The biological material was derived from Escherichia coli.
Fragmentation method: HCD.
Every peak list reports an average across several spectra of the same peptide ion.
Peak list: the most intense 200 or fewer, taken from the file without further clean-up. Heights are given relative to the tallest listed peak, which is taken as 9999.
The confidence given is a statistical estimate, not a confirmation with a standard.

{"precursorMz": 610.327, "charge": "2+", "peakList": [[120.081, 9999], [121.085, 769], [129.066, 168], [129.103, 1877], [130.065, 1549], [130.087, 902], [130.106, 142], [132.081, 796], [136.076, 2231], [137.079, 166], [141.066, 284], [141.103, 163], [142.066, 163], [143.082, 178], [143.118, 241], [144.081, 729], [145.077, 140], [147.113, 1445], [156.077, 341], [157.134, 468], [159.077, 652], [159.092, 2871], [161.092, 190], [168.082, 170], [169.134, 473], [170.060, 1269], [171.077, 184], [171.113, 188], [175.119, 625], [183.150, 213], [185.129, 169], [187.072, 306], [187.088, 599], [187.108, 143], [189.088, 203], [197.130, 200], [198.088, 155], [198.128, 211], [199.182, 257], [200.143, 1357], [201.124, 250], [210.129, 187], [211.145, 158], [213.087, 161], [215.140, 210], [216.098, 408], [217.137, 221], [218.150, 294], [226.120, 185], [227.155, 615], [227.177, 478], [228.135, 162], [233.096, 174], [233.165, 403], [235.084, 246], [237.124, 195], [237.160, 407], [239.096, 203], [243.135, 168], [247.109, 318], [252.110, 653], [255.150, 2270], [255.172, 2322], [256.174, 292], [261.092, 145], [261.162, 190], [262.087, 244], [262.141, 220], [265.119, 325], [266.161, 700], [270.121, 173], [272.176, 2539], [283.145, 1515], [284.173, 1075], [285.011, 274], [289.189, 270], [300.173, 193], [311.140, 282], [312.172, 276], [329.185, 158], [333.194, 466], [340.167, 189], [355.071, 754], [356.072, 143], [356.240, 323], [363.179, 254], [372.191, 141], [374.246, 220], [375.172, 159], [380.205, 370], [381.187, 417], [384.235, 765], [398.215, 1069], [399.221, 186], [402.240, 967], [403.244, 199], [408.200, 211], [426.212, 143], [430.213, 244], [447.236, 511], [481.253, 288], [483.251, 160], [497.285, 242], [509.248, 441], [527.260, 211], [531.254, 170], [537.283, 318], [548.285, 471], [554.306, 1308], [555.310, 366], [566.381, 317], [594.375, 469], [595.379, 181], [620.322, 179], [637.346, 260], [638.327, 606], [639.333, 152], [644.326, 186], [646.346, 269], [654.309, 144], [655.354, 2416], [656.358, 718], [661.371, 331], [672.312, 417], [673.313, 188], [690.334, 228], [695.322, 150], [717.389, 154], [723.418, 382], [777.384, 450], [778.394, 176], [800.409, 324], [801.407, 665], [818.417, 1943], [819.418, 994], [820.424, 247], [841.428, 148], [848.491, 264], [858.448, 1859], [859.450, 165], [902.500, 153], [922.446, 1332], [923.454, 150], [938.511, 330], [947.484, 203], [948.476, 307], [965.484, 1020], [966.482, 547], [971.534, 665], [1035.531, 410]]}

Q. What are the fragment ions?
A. y1+ +K at 147.113, y2+ +H at 284.173, y3+ +N at 398.215, y4+ +V at 497.285, y5+ +G at 554.306, y6+ +T at 655.354, y7+ +Y at 818.417, y8+ +F at 965.484, y8++ at 483.251, b2+ +[Formyl]-IL at 255.172, b3+ +F at 402.240, y1-H2O+ at 129.103, y1-NH3+ at 130.087, y2-H2O+ at 266.161, y3-H2O+ at 380.205, y3-NH3+ at 381.187, y6-H2O+ at 637.346, y6-NH3+ at 638.327, y7-H2O+ at 800.409, y8-H2O+ at 947.484, b2-H2O+ at 237.160, a2+ at 227.177, a3+ at 374.246, int TG-H2O at 141.066, int TG at 159.077, int LF-CO at 233.165, int YT-CO at 237.124, int YT-H2O at 247.109, int NH at 252.110, int LF at 261.162, int YT at 265.119, int FY-CO at 283.145, int FY at 311.140, int TGVN at 372.191, int GVNH at 408.200, imm F at 120.081, imm Y at 136.076, imm F isotope at 121.085, y1-H2O+ isotope at 130.106, imm Y isotope at 137.079, b2+ isotope at 256.174, y3+ isotope at 399.221, b3+ isotope at 403.244, y5+ isotope at 555.310, y6-NH3+ isotope at 639.333, y6+ isotope at 656.358, y7+ isotope at 819.418, y7+ 2nd isotope at 820.424, y8+ isotope at 966.482

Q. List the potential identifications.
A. [Formyl]-ILFYTGVNHK - 99%

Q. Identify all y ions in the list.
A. y1, y2, y3, y4, y5, y6, y7 and y8.

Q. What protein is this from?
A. Elongation factor G (fusA, P0A6M8), residues 30 to 39.

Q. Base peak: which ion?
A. The ion at m/z 120.081 is imm F, corresponding to the immonium ion of phenylalanine.